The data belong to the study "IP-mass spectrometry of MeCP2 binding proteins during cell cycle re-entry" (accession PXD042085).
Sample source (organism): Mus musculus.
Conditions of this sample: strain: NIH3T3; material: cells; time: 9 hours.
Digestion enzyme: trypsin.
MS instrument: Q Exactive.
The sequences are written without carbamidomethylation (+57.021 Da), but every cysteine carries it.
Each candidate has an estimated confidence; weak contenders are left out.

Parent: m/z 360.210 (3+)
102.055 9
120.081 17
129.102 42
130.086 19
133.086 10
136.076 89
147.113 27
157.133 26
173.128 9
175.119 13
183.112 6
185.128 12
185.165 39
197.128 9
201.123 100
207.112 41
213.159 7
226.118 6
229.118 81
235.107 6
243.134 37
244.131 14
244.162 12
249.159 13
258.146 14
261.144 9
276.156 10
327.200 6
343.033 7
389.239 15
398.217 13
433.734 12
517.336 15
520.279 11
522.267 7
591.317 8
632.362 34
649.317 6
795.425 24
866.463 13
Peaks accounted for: {"147.113": "y1 +K", "276.156": "y2 +E", "389.239": "y3 +L", "517.336": "y4 +K", "632.362": "y5 +D", "795.425": "y6 +Y", "398.217": "y6++", "866.463": "y7 +A", "433.734": "y7++", "213.159": "b2 +VL", "129.102": "y1-H2O", "130.086": "y1-NH3", "258.146": "y2-H2O", "185.165": "a2", "520.279": "internal-YDKL", "102.055": "imm(E)", "136.076": "imm(Y)"}
ID: VLAYDKLEK
Match confidence: 0.99
Calculated monoisotopic mass: 1077.6070 Da; Matched intensity: 46%; Backbone bonds with an ion: 7 of 8; Neutral mass: 1077.608 Da